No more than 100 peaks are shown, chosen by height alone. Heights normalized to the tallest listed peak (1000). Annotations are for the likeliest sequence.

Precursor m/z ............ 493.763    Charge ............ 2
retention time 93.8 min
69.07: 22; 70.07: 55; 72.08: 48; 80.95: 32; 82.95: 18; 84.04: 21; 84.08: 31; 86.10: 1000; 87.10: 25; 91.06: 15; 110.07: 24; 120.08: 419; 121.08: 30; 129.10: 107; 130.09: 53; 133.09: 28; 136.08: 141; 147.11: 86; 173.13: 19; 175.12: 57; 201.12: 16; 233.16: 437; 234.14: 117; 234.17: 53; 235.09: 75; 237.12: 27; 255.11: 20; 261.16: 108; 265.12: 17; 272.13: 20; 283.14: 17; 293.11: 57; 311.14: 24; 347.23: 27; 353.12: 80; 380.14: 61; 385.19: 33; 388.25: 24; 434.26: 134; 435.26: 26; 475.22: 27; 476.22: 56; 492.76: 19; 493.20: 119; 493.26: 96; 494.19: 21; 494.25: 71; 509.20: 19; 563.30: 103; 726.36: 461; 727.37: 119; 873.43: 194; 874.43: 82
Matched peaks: 86.10 is immonium L/I, 726.36 is y6, 233.16 is a2, 120.08 is immonium F, 873.43 is y7, 136.08 is immonium Y, 434.26 is y4, 727.37 is y6 isotope, 234.14 is y2, 261.16 is b2, 129.10 is y1-H2O, 563.30 is y5, 147.11 is y1, 874.43 is y7 isotope, 380.14 is int YES, 293.11 is int YE, 234.17 is a2 isotope, 130.09 is y1-NH3, 84.08 is immonium K-NH3, 121.08 is immonium F isotope, 347.23 is y3, 435.26 is y4 isotope, 87.10 is immonium L/I isotope, 311.14 is int FY, 84.04 is immonium E-H2O, 173.13 is int SL-CO, 265.12 is int YE-CO, 283.14 is int FY-CO, 201.12 is int SL
Best candidate: IFYESLSK (99%)
Molecular formula: C47H71N9O14
Theoretical neutral mass: 985.5120 Da
Share of listed intensity explained: 80%
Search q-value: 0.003
Residues whose order the peaks leave open: none

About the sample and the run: Sample: Arabidopsis thaliana. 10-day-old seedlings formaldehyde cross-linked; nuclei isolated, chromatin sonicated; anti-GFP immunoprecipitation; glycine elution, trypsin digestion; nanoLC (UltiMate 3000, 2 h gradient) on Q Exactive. Experimental condition: material: seedling nuclei; time: 10 days old; genotype: DEK3 T313A-GFP (phospho-null); treatment: GFP immunoprecipitation; extract: anti-GFP pull-down of cross-linked nuclear extract. Proteins were digested with trypsin. Instrument: Q Exactive (fragmentation by HCD).